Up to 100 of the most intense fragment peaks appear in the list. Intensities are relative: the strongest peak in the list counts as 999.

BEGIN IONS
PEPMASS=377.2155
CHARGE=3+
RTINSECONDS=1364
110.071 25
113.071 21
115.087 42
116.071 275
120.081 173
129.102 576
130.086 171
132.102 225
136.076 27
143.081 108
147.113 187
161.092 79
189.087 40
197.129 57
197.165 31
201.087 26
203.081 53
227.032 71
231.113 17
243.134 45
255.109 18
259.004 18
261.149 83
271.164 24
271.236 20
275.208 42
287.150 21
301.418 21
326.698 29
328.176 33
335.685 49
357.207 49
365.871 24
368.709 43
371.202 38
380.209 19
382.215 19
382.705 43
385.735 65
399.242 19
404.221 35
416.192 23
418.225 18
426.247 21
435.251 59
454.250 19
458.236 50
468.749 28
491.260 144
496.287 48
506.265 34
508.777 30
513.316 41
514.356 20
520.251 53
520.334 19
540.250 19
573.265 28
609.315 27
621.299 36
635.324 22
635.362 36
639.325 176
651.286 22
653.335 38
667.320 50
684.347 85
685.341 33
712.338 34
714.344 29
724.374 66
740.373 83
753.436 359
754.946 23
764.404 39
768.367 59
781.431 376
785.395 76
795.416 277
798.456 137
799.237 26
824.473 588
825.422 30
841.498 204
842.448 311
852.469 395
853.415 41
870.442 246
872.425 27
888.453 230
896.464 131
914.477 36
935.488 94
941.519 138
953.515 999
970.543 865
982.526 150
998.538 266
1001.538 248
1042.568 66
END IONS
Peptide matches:
1) KLRDREAEL, probability 0.99
Modifications: none
Chemical formula: C47H84N16O16
Theoretical neutral mass: 1128.6251 Da
Error: -0.4 ppm
Share of listed intensity explained: 32%
From protein: Leucine zipper putative tumor suppressor 2 (LZTS2, Q9BRK4)
Location: 332-340
Residues whose order the peaks leave open: R3-D4, R5-E6
Ion assignments:
y(1): 132.102
y(2)-H2O: 243.134
b(5)-NH3 2+: 326.698
b(7)-H2O 2+: 426.247
b(7) 2+: 435.251
b(8)-NH3 2+: 491.260
b(4)-NH3: 496.287
b(4): 513.316
y(6)-H2O: 714.344
b(6)-NH3: 781.431
b(6): 798.456
b(7)-NH3: 852.469
y(7)-H2O: 870.442
y(7): 888.453
a(8): 970.543
b(8): 998.538
y(8): 1001.538

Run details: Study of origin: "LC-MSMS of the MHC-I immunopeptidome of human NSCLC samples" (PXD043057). In terms of species, the sample is from Homo sapiens. Sample conditions: material: lung tumor tissue; clinical group: non-small cell lung carcinoma; extract: MHC class I immunoprecipitation (W6/32), eluted peptides. A protease was not used on the sample before the peptides were measured. The instrument used was orbitrap.